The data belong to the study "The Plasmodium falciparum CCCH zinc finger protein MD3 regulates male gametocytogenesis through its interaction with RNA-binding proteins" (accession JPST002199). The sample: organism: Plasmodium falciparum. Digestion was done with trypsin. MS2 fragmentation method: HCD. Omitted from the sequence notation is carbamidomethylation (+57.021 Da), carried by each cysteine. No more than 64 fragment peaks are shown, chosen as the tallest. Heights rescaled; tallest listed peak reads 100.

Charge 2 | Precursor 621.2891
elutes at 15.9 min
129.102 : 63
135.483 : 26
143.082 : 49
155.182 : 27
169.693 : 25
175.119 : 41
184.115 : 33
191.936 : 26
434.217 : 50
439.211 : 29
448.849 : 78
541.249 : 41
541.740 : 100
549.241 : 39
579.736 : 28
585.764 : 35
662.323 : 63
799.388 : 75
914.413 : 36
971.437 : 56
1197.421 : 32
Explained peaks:
* 175.119 = y1 +R
* 434.217 = y3 +CV
* 549.241 = y4 +D
* 662.323 = y5 +L
* 799.388 = y6 +H
* 914.413 = y7 +D
* 971.437 = y8 +G
* 585.764 = y10++ +AQ
* 143.082 = b2 +AA
* 541.249 = y9-H2O++
* 541.740 = y9-NH3++
Peptide matches:
* AAQGDHLDCVR, almost certain
Mods: only the fixed ones
Bonds covered: 9 of 10
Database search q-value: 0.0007
Cleavage: one end was not made by the enzyme
Stretches of unproven order: C9-V10